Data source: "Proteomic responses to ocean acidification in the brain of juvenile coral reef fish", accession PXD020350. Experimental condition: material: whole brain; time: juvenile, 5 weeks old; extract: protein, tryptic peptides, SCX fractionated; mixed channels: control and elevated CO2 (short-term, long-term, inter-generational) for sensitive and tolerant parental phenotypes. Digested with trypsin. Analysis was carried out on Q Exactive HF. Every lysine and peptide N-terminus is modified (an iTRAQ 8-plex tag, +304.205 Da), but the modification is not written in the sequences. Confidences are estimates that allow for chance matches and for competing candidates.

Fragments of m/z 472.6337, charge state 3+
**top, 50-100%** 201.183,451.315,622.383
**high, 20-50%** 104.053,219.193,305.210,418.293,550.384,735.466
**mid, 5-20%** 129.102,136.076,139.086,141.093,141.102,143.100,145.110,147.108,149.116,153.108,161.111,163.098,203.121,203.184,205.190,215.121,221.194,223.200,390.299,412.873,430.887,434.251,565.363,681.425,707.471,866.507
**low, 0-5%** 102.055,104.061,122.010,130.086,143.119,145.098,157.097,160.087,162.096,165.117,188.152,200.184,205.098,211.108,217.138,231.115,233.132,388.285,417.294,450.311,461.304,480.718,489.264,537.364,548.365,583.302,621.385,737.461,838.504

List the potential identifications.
{"LFGLMVK": "firm"}

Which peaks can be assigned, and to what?
  104.053 imm. M
  203.121 internal MV-CO
  205.098 internal FG
  231.115 internal MV
  305.210 intact tag
  390.299 a1
  418.293 b1
  451.315 y1
  537.364 a2
  550.384 y2
  565.363 b2
  622.383 b3
  681.425 y3
  707.471 a4
  735.466 b4
  866.507 b5

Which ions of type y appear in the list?
y1, y2 and y3.